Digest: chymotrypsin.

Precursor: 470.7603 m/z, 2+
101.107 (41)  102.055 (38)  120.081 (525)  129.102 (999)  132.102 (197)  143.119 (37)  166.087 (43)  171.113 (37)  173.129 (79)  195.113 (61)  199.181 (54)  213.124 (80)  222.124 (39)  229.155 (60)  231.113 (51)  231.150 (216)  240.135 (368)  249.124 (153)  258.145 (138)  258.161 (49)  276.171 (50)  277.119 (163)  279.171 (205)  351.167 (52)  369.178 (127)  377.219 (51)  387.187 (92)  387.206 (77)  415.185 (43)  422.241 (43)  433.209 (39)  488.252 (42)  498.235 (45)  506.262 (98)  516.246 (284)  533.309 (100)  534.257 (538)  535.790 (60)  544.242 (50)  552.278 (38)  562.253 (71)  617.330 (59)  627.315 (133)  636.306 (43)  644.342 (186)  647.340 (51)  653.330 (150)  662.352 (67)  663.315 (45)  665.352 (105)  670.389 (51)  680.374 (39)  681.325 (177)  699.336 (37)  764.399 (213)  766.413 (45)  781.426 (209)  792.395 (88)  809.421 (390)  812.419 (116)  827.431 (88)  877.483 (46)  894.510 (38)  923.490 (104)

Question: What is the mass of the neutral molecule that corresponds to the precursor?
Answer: Using (m/z − 1.00728) × 2, the mass is 939.506 Da.

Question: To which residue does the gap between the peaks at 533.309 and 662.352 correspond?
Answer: A gap of 129.043 fits glutamate (E), residue mass 129.043.

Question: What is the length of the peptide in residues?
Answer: Residue count: 7.

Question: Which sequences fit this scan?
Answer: KFEKEFL [0.99]

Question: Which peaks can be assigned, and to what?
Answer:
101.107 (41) [a1]  102.055 (38) [immonium E]  120.081 (525) [immonium F]  129.102 (999) [?]  132.102 (197) [y1]  143.119 (37) [?]  166.087 (43) [?]  171.113 (37) [?]  173.129 (79) [?]  195.113 (61) [?]  199.181 (54) [?]  213.124 (80) [?]  222.124 (39) [?]  229.155 (60) [?]  231.113 (51) [?]  231.150 (216) [?]  240.135 (368) [?]  249.124 (153) [?]  258.145 (138) [?]  258.161 (49) [b2-H2O]  276.171 (50) [b2]  277.119 (163) [?]  279.171 (205) [y2]  351.167 (52) [?]  369.178 (127) [int(EKE-H2O)]  377.219 (51) [a3]  387.187 (92) [int(EKE)]  387.206 (77) [b3-H2O]  415.185 (43) [?]  422.241 (43) [?]  433.209 (39) [?]  488.252 (42) [?]  498.235 (45) [?]  506.262 (98) [?]  516.246 (284) [?]  533.309 (100) [b4]  534.257 (538) [int(FEKE)]  535.790 (60) [?]  544.242 (50) [?]  552.278 (38) [?]  562.253 (71) [?]  617.330 (59) [?]  627.315 (133) [?]  636.306 (43) [?]  644.342 (186) [b5-H2O]  647.340 (51) [y5-H2O]  653.330 (150) [?]  662.352 (67) [b5]  663.315 (45) [?]  665.352 (105) [y5]  670.389 (51) [?]  680.374 (39) [?]  681.325 (177) [?]  699.336 (37) [?]  764.399 (213) [?]  766.413 (45) [?]  781.426 (209) [a6]  792.395 (88) [b6-NH3]  809.421 (390) [b6]  812.419 (116) [y6]  827.431 (88) [?]  877.483 (46) [?]  894.510 (38) [?]  923.490 (104) [?]

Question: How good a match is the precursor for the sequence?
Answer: Calc. m/z 470.7606, error -0.6 ppm.

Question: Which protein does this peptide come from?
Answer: ATP synthase subunit alpha, mitochondrial (atp-1, Q9XXK1), residues 491 to 497.

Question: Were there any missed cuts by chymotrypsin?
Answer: The peptide has 2, after F2 and F6.

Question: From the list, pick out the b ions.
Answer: b2, b4, b5 and b6.